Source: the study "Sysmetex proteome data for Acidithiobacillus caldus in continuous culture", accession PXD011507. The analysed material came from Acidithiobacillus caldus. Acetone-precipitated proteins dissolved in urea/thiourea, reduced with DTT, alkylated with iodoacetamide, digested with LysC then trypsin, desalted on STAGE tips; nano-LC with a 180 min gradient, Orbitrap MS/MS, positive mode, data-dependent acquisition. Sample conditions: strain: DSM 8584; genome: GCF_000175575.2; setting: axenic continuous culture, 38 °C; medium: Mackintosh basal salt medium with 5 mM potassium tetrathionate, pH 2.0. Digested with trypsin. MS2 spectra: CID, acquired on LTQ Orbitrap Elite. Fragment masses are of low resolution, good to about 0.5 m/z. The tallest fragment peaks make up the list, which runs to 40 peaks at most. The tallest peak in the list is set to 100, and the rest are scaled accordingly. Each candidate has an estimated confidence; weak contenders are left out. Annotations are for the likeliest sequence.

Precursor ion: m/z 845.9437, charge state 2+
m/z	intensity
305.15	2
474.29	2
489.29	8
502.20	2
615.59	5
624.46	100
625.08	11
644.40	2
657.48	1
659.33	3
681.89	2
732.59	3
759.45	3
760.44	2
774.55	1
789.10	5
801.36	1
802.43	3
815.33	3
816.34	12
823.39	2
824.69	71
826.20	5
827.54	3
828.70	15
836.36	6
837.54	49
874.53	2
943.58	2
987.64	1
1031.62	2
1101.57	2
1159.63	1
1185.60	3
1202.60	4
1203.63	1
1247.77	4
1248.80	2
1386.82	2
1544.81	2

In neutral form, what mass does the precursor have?
M = (m/z − 1.00728) × 2 = 1689.873 Da.

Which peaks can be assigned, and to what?
* 489.29 = y5
* 1247.77 = y11
* 624.46 = y11^2+
* 732.59 = y13^2+ +TD
* 789.10 = y14^2+ +I
* 1202.60 = b10
* 1544.81 = b14
* 615.59 = y11-H2O^2+
* 1185.60 = b10-NH3
* 1203.63 = b10 iso1
* 1248.80 = y11 iso1

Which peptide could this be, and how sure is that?
[Carbamyl]-AITDPYLNRDLASAK 0.85; or anything else 0.15